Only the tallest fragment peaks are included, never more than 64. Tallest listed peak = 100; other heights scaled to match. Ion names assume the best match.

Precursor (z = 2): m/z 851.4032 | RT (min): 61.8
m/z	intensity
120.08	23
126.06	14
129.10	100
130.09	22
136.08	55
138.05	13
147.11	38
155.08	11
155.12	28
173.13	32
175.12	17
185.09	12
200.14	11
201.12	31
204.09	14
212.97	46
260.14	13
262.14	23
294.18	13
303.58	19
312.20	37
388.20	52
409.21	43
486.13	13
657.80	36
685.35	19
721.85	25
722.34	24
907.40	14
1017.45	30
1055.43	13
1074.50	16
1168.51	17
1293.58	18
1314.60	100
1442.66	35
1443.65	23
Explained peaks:
* 147.11 = y1
* 262.14 = y2
* 409.21 = y3
* 685.35 = y5
* 1314.60 = y12
* 657.80 = y12++
* 1442.66 = y14
* 260.14 = b2
* 388.20 = b4
* 1017.45 = b11
* 1293.58 = b13
* 129.10 = y1-H2O
* 130.09 = y1-NH3
* 155.08 = int(PG)
* 120.08 = imm(F)
* 136.08 = imm(Y)
Interpretation: KMGAPGSGMAEYLFDK, 90%
Monoisotopic mass: 1700.7902 Da | Precursor mass error: +1.0 ppm | Share of listed intensity explained: 59% | Bonds covered: 6 of 15 | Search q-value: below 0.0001 | Measured neutral mass: 1700.792 Da | Stretches of unproven order: K1-M2, G3-A4, P5-E11, Y12-L13

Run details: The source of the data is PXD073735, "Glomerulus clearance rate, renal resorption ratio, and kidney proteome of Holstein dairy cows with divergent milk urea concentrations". The sample is from Bos taurus. Sample conditions: strain: German Holstein; material: kidney cortex and medulla; medium: total mixed ration, 15% crude protein. enzyme=trypsin. Measured on Q Exactive HF.